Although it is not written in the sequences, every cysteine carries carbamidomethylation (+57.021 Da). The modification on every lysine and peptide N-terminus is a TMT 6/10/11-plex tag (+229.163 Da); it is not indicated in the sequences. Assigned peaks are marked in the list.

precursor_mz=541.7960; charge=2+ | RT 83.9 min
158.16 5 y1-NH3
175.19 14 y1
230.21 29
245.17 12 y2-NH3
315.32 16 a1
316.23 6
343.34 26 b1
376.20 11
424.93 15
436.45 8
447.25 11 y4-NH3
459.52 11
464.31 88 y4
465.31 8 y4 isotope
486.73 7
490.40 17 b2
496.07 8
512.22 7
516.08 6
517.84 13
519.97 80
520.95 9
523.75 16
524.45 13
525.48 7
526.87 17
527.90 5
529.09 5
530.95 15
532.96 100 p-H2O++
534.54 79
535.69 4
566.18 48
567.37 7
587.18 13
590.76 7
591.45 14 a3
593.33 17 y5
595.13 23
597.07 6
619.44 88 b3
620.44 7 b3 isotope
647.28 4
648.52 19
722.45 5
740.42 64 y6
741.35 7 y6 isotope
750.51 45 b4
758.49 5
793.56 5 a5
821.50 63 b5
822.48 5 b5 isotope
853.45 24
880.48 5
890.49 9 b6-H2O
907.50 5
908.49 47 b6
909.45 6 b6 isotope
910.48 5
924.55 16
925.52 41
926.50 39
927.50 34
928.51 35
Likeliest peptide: LFEMASR - high
Modified residues: only the fixed ones
Calculated monoisotopic mass: 1081.5793 Da
Error: -1.7 ppm
Explained intensity: 49%
Observed mass: 1081.577 Da
Residues the ladder does not order: none

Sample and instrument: Biological source: Homo sapiens. Enzyme: trypsin. The peptide ions were fragmented by CID; the mass spectrometer was Orbitrap Fusion Lumos. Fragment tolerance: 0.5 m/z.